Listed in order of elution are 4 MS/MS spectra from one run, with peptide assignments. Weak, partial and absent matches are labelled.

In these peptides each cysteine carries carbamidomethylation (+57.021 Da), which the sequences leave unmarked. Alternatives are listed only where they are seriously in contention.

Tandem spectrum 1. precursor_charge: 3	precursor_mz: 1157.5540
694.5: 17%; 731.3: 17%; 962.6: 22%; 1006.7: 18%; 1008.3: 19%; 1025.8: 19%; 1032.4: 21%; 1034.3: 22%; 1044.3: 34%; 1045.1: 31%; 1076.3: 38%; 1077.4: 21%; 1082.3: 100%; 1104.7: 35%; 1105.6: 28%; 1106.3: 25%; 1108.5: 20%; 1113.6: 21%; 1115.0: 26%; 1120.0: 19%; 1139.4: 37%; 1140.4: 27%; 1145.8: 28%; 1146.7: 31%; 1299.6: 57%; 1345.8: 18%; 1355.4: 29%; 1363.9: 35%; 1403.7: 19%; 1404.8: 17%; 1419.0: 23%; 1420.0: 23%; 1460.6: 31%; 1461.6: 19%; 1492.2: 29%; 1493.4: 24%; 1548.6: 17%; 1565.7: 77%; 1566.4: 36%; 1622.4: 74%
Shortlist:
* IIIFEQENFQGHSHELSGPCPNLKETGMEK as its M+1 isotope (prob. 30%)
* IIIFEQENFQGHSHELSGPCPN(deam)LKETGMEK (prob. 20%)
* IIIFEQEN(deam)FQGHSHELSGPCPNLKETGMEK (prob. 15%)
* IIIFEQENFQ(deam)GHSHELSGPCPNLKETGMEK (prob. 10%)
Neutral mass: 3469.640 Da (M+1 peak)
Interpreted peaks for the leading candidate:
y6 694.5
y9-NH3 1032.4
b18++ 1034.3
y27+++ 1044.3
y19++ 1076.3
b19++ or y28+++ 1082.3
y20++ 1104.7
y10 1146.7
y24++ 1363.9
y12 1403.7
y12 isotope 1404.8
y13 1460.6
y13 isotope 1461.6
y26++ 1492.2
y27++ 1565.7
y28++ 1622.4

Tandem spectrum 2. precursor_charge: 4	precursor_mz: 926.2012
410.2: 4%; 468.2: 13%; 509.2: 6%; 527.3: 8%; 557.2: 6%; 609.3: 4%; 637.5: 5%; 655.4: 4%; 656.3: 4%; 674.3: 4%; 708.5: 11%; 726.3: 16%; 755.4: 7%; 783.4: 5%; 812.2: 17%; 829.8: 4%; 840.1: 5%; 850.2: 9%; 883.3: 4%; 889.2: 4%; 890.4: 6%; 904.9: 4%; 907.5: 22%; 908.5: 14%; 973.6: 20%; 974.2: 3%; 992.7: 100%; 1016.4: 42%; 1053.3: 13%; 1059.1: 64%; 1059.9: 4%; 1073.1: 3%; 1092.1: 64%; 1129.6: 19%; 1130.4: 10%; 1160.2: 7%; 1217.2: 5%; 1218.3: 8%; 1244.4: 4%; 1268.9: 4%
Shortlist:
* AGSVLVQAGPWVGYEQANCKGEQFVFEKGEYPR as its M+1 isotope (prob. 55%)
Neutral mass: 3700.776 Da (M+1 peak)
Interpreted peaks:
b5-H2O 410.2
b6-H2O 509.2
b6 527.3
b7 655.4
b8-H2O 708.5
b8 726.3
b9 783.4
y24+++ 973.6
y25+++ 992.7
y26+++ 1016.4
y28+++ 1092.1
y29+++ 1129.6
y21++ 1268.9

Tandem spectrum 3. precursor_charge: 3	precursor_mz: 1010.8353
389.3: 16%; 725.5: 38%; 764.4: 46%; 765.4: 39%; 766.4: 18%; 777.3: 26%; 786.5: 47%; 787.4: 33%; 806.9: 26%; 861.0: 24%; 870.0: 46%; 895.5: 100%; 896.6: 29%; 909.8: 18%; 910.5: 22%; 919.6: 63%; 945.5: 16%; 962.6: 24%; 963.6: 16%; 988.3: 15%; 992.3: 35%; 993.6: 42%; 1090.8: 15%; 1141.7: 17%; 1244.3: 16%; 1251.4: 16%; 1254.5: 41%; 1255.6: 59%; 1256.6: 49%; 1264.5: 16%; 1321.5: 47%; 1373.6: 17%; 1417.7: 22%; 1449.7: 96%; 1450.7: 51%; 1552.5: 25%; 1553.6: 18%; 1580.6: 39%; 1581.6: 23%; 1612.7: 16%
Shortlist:
* SVKVENGAWVAFEYPDFQGQQFILEK as its M+1 isotope (prob. 55%)
* SVKVEN(deam)GAWVAFEYPDFQGQQFILEK (prob. 35%)
Organism: Rattus norvegicus
Neutral mass: 3029.484 Da (M+1 peak)
Interpreted peaks for the leading candidate:
y3 or y6++ 389.3
y12++ 725.5
y6 777.3
y13++ 806.9
y8 962.6
y8 isotope 963.6
y9 1090.8
b11 1141.7
y21++ 1244.3
b22-H2O++ 1255.6
b22++ 1264.5
b23++ 1321.5
b13 1417.7
y12 1449.7
y12 isotope 1450.7
b14 1580.6
b14 isotope 1581.6
y13 1612.7

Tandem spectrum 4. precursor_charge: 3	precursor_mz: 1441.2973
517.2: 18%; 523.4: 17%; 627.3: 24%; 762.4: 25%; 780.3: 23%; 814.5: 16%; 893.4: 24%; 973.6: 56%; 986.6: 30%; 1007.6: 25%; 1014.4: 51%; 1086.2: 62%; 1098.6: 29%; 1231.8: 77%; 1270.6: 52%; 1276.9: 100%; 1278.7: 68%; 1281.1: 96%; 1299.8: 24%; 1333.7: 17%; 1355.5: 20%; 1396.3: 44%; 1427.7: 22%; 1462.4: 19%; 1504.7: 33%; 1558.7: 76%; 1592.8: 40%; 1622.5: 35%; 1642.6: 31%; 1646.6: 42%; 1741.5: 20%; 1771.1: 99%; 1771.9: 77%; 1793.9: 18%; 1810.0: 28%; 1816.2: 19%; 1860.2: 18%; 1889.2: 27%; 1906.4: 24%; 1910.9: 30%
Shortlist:
* GELSDDYPSLQ(deam)AMGWDGTEVGSFHVQSGAWVCSQFPGYR (prob. 20%)
* GELSDDYPSLQAMGWDGTEVGSFHVQ(deam)SGAWVCSQFPGYR (prob. 15%)
* GELSDDYPSLQAMGWDGTEVGSFHVQSGAWVCSQFPGYR as its M+1 isotope (prob. 10%)
Neutral mass: 4320.870 Da
Interpreted peaks for the leading candidate:
b7-H2O 762.4
b7 780.3
y8 1014.4
y23++ 1278.7
y10 1299.8
y12 1427.7
y28++ 1558.7
y14 1642.6
y34++ 1910.9

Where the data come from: The sample is from Rattus norvegicus. Experimental condition: strain: Brown Norway; material: retina. Protease used: trypsin. Analysis was carried out on LTQ Orbitrap Velos. Fragments were measured at unit resolution, so match them within 0.5 m/z.